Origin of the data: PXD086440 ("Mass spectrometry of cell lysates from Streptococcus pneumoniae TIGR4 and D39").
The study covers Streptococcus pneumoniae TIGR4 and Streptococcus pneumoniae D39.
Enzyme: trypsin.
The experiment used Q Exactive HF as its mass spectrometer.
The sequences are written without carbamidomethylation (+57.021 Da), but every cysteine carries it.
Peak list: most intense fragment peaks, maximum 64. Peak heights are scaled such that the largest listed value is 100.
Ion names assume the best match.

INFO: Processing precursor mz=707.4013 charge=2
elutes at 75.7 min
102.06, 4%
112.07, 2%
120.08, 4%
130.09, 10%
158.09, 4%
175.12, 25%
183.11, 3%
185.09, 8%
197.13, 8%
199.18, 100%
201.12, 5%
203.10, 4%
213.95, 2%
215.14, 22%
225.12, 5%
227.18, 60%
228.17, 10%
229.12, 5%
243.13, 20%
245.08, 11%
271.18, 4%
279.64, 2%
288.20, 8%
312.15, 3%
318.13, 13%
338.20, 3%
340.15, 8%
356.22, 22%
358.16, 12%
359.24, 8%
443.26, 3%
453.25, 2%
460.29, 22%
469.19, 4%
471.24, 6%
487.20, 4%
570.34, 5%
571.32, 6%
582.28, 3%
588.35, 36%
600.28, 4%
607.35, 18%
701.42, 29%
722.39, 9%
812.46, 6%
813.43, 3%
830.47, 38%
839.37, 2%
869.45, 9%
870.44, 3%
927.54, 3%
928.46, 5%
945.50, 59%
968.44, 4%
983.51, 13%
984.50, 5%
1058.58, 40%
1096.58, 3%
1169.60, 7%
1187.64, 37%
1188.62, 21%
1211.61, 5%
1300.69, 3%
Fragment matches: {"199.18": "a2", "227.18": "b2", "945.50": "y8", "1058.58": "y9", "830.47": "y7", "1187.64": "y10", "588.35": "y5", "701.42": "y6", "175.12": "y1", "215.14": "LE-CO internal", "460.29": "y4", "356.22": "b3", "243.13": "LE internal", "358.16": "ELD internal", "245.08": "DE internal", "359.24": "y3", "340.15": "ELD-H2O internal", "288.20": "y2", "571.32": "y5-NH3", "471.24": "LELD internal", "812.46": "y7-H2O", "201.12": "LD-CO internal", "225.12": "LE-H2O internal", "229.12": "LD internal", "570.34": "y5-H2O", "928.46": "y8-NH3", "487.20": "ELDE internal", "102.06": "immonium E", "158.09": "y1-NH3", "271.18": "y2-NH3", "1300.69": "y11", "443.26": "y4-NH3", "338.20": "b3-H2O", "813.43": "y7-NH3"}
Candidate sequences: {"LLELDEIQTAIR": "99%"}
Modified residues: none; Mass error: +0.4 ppm; Intensity explained: 77%; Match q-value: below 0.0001; Measured neutral mass: 1412.788 Da; Order not shown by the fragments: none
Further peaks fit a co-eluting peptide: TTDLNFDFATLR (2+, m/z 707.35): b2 203.10, b3 318.13, y5 607.35, y6 722.39, y7 869.45, y9 1096.58